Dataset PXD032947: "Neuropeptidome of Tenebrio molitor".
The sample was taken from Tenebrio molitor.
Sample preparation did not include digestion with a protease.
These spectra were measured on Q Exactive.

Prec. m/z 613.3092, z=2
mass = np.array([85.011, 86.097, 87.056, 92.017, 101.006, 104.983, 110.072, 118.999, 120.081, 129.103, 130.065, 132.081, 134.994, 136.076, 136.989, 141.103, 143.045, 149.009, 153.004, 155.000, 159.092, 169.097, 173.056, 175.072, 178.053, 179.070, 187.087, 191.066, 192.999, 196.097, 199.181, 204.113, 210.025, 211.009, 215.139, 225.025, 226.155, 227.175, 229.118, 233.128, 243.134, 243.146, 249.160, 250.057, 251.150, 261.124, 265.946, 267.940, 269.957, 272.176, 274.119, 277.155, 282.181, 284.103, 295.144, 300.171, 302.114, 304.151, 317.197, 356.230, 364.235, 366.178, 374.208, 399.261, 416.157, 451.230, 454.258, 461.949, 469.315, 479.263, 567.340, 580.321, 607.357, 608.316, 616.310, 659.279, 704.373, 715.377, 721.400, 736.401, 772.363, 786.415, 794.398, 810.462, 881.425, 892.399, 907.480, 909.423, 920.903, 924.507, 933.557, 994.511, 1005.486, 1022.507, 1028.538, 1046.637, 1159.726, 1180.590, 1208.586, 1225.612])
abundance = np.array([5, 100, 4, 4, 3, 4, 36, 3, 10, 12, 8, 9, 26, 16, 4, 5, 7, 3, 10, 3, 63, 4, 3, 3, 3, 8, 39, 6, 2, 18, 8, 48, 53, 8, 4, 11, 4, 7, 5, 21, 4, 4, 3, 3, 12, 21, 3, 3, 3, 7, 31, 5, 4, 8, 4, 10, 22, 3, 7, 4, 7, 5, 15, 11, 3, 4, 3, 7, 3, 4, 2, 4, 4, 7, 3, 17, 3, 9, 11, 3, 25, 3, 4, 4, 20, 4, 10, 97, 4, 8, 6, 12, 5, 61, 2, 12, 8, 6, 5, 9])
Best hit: DWNKDLHIW-(-0.98)
Certainty: 0.99
Elemental formula: C58H80N16O14
Calculated mass: 1224.6040 Da
Error: -0.1 ppm
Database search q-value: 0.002
Observed mass: 1224.604 Da
Order not shown by the fragments: D1-W2, K4-D5
Ion assignments: 86.097 = immonium L/I, 87.056 = immonium N, 110.072 = immonium H, 159.092 = immonium W, 204.113 = y1, 229.118 = int. DL, 243.146 = int. NK, 251.150 = int. LH, 274.119 = a2, 284.103 = b2-H2O, 302.114 = b2, 317.197 = y2, 364.235 = int. LHI, 366.178 = int. DLH, 416.157 = b3, 454.258 = y3, 479.263 = int. DLHI, 567.340 = y4, 659.279 = b5, 772.363 = b6, 810.462 = y6, 881.425 = a7, 892.399 = b7-NH3, 907.480 = y7-NH3, 909.423 = b7, 924.507 = y7, 994.511 = a8, 1005.486 = b8-NH3, 1022.507 = b8, 1225.612 = precursor